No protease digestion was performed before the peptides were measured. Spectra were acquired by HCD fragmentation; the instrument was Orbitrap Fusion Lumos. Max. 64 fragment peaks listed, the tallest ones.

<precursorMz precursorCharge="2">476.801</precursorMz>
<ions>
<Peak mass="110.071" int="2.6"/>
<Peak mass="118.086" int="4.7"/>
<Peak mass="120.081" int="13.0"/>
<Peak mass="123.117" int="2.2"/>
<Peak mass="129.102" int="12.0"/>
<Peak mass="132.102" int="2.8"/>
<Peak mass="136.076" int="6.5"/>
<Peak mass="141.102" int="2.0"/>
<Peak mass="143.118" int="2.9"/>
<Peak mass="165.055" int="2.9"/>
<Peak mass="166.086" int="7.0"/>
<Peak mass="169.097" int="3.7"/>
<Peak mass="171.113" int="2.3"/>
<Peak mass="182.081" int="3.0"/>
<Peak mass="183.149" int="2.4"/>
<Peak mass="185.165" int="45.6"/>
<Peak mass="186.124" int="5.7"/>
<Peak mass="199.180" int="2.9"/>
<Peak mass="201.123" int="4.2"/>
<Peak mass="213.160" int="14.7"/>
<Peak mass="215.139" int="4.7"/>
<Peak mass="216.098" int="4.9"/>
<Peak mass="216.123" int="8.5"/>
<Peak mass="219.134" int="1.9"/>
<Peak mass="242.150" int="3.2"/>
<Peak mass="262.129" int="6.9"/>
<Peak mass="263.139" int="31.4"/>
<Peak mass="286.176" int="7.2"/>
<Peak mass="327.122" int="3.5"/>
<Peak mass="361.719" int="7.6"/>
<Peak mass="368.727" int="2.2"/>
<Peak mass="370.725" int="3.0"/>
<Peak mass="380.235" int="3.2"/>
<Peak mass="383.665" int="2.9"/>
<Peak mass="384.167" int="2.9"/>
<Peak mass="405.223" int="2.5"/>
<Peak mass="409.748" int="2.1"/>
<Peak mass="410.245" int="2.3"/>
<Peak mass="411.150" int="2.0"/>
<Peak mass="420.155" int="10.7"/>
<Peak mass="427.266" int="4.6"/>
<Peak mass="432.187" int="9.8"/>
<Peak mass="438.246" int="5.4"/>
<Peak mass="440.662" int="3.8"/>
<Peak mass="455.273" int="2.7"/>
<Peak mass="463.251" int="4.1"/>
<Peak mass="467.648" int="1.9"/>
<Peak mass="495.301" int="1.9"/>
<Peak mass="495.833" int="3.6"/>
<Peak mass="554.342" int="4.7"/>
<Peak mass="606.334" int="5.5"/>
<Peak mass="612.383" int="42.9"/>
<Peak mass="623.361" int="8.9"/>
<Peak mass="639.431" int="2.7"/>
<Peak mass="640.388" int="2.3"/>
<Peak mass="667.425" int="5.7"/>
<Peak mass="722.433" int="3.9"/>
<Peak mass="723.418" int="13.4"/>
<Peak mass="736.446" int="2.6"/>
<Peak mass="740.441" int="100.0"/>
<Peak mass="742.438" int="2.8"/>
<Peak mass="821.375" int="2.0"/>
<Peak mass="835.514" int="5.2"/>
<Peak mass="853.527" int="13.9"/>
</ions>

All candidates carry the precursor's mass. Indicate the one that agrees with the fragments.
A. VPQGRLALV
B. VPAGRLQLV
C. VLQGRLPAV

Option C.

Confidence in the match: confident, 99%
Fragment annotation:
  118.086 y1
  141.102 internal PA-CO
  169.097 internal PA
  171.113 y2-H2O
  185.165 a2
  213.160 b2
  242.150 internal LQ
  286.176 y3
  370.725 y7 2+
  409.748 b8-NH3 2+
  427.266 y8 2+
  455.273 internal LQGR
  554.342 b5
  612.383 y6
  639.431 a6
  667.425 b6
  723.418 y7-NH3
  740.441 y7
  835.514 b8
  853.527 y8